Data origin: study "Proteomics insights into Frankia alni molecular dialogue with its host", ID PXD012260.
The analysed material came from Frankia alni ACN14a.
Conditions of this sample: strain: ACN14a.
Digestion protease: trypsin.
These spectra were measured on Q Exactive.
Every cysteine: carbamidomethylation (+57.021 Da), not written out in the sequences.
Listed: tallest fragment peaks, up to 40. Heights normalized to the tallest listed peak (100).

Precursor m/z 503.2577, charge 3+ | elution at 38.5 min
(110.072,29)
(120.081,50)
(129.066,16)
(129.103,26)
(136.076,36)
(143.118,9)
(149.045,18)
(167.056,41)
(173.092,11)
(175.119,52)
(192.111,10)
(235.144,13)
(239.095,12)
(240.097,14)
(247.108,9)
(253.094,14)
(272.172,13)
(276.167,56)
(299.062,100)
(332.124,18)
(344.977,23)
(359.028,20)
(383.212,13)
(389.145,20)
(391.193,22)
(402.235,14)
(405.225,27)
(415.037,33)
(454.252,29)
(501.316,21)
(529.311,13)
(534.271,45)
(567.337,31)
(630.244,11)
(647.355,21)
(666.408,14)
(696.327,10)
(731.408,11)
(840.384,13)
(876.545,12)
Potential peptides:
1. EQAKEQFLEVMR	strong, 90%
Formula: C65H106N18O21S
Monoisotopic mass: 1506.7501 Da
Mass error: +0.8 ppm
Intensity explained: 23%
Bonds covered: 4 of 11
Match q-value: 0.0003
Protein match: Threonine--tRNA ligase (thrS, Q0RTX6)
Location: 412-423
Species: Frankia alni
Fragment annotation:
120.081	Imm-F
175.119	y_1
240.097	b_2-18
405.225	y_3
534.271	y_4
647.355	y_5
696.327	b_6-18